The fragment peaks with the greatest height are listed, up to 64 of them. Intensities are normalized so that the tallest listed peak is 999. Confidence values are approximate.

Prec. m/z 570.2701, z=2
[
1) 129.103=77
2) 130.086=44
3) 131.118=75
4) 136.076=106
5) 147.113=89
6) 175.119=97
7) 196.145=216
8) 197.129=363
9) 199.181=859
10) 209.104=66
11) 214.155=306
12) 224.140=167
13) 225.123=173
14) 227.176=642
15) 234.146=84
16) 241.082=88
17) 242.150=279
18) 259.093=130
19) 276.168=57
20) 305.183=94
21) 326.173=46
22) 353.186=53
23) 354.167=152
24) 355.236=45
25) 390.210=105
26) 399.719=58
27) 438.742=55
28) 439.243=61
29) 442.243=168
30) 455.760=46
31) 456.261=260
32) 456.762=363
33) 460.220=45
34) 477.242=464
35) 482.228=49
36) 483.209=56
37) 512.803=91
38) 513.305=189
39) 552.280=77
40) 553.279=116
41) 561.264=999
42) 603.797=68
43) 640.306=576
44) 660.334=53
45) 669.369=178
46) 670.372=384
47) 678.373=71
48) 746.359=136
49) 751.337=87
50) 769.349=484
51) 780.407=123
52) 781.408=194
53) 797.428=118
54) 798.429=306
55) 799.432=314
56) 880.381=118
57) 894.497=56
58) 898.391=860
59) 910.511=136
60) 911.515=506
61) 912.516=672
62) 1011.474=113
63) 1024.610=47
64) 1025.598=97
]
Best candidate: QLEEYSNTR
Confidence in the match: near certain, 99%
PTMs: none
Formula: C47H74N14O19
Calculated monoisotopic mass: 1138.5255 Da
Error: +0.2 ppm
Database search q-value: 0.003
Protein's organism: Homo sapiens
Neutral mass: 1138.526 Da
Specificity: one end was not made by the enzyme
Order taken from the database: none
Fragment matches: 175.12 [y1]; 276.17 [y2]; 390.21 [y3]; 477.24 [y4]; 640.31 [y5]; 769.35 [y6]; 898.39 [y7]; 1011.47 [y8]; 242.15 [b2]; 460.22 [y4-17]; 751.34 [y6-18]; 880.38 [y7-18]; 224.14 [b2-18]; 225.12 [b2-17]; 353.19 [b3-18]; 354.17 [b3-17]; 482.23 [b4-18]; 483.21 [b4-17]; 214.16 [a2]; 561.26 [prec-18^2]; 241.08 [int EE-18]; 259.09 [int EE]; 136.08 [Imm-Y]

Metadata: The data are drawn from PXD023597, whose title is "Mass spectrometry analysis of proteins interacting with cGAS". The material is from Homo sapiens. The sample: strain: HEK293A; material: cell lysate immunoprecipitate; extract: S-protein agarose pull-down, SDS-PAGE gel slices, trypsin digest. The enzyme used for digestion was trypsin. Instrument = LTQ Orbitrap Elite; fragmentation = HCD.